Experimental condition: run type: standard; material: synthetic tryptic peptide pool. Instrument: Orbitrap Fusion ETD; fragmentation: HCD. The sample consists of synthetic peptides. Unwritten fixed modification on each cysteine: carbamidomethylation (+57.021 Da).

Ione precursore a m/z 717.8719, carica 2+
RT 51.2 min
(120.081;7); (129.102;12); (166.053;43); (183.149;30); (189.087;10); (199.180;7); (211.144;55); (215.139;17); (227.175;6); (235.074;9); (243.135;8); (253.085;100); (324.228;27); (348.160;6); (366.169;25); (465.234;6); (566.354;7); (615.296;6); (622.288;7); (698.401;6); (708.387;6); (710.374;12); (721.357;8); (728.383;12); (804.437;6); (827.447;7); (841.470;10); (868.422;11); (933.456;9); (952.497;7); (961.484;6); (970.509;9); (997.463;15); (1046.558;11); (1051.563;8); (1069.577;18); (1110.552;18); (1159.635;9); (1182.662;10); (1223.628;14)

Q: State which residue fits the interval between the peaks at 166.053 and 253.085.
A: A gap of 87.032 fits serine (S), residue mass 87.032.

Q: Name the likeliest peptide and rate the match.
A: EIEDKILEVLSM(ox) - 0.99

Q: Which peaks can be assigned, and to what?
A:
y1 +M(ox): 166.053
y2 +S: 253.085
y3 +L: 366.169
y4 +V: 465.234
b2 +EI: 243.135
b5 +EDK: 615.296
b6 +I: 728.383
b7 +L: 841.470
b8 +E: 970.509
b9 +V: 1069.577
b10 +L: 1182.662
y2-CH4SO: 189.087
y2-H2O: 235.074
y3-H2O: 348.160
b6-H2O: 710.374
b8-H2O: 952.497
b9-H2O: 1051.563
a2: 215.139
internal IL-CO: 199.180
internal IL: 227.175

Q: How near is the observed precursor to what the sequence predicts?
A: Theoretical m/z 717.8735; mass error -2.2 ppm.

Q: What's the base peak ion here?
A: The identity of the m/z 253.085 peak is y2: the last 2 residues (SM), charge 1+.

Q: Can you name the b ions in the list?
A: b2, b5, b6, b7, b8, b9 and b10.